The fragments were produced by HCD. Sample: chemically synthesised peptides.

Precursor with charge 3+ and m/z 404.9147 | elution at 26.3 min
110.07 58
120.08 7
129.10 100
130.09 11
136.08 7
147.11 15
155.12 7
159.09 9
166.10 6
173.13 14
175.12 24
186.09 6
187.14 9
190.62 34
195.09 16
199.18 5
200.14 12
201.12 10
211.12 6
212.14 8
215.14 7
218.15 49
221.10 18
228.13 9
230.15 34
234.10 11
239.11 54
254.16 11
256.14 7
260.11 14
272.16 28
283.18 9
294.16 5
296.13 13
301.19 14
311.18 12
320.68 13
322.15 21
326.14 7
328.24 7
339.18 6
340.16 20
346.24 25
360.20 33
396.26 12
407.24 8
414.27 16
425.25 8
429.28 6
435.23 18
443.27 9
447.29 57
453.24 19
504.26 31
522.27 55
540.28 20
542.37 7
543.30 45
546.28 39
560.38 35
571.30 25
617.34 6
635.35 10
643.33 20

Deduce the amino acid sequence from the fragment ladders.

In neutral form, the 3+ precursor at m/z 404.9147 has a mass of 1211.722 Da.

y series, C-terminal end first, starting from the mass of water plus a proton (19.018):
y1 147.11: +128.09 = K
y2 218.15: +71.04 = A
y3 346.24: +128.09 = K
y4 447.29: +101.05 = T
y5 560.38: +113.09 = L/I
Whole peptide (MH+) minus the last y ion: 652.35 = a stretch of undetermined residues

The b ladder begins at 1.007 (a proton) and is read from the N-terminus:
b2 239.11: +238.10 = possibly H + T (order not shown)
b3 340.16: +101.05 = T
b4 453.24: +113.08 = L/I
b5 540.28: +87.04 = S

Given the precursor mass, the b ion at 540.28 and the y ion at 560.38 break bonds that are 113.08 apart: L/I

These steps get as far as (238.10 Da)TLSLLTKAK, leaving the gaps open. L stands for leucine or isoleucine, which have the same mass.

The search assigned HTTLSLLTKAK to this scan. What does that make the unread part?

238.10: HT, 238.107 by calculation
Calculated mass 1211.724 Da; observed 1211.722 Da.

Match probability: 99%
Ion assignments: 110.07 imm H | 129.10 y1-H2O | 130.09 y1-NH3 | 147.11 y1 | 187.14 int(TL-CO) | 200.14 y2-H2O | 201.12 y2-NH3 | 211.12 a2 | 212.14 int(TK-H2O) | 215.14 int(TL) | 218.15 y2 | 221.10 b2-H2O | 230.15 int(TK) | 239.11 b2 | 301.19 int(TKA) | 322.15 b3-H2O | 328.24 y3-H2O | 340.16 b3 | 346.24 y3 | 414.27 int(LTKA) | 425.25 a4 | 429.28 y4-H2O | 435.23 b4-H2O | 447.29 y4 | 453.24 b4 | 522.27 b5-H2O | 540.28 b5 | 542.37 y5-H2O | 560.38 y5 | 635.35 b6-H2O